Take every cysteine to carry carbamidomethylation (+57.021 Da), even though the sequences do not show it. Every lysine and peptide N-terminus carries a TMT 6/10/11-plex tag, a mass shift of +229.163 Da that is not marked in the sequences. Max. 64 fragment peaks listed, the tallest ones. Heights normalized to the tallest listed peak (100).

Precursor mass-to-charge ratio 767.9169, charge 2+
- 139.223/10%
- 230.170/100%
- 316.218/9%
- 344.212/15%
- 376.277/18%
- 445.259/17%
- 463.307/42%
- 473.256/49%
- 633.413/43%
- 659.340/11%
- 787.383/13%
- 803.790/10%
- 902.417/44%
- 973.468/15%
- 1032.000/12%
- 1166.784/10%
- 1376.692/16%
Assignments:
mz,ion
376.277,y1
463.307,y2
633.413,y4
344.212,b1
473.256,b2
659.340,b3
787.383,b4
902.417,b5
973.468,b6
316.218,a1
445.259,a2
230.170,intact tag
Proposed sequence: NEWQDAVSK [high, 99%]
Theoretical neutral mass: 1533.8193 Da
Share of listed intensity explained: 87%
Backbone bonds with an ion: 8 of 8
Protein match: Aldehyde dehydrogenase X, mitochondrial (ALDH1B1, P30837)
Protein positions: 43-51
Taxon: Homo sapiens
Specificity: one end was not made by the enzyme

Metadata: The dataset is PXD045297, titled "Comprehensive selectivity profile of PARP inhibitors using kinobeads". The sample was prepared from Homo sapiens. The sample: material: lysate mix of HEK293, K-562, HepG2 cells and placenta; method: kinobeads pull-down, TMT labelled. The protease used was trypsin.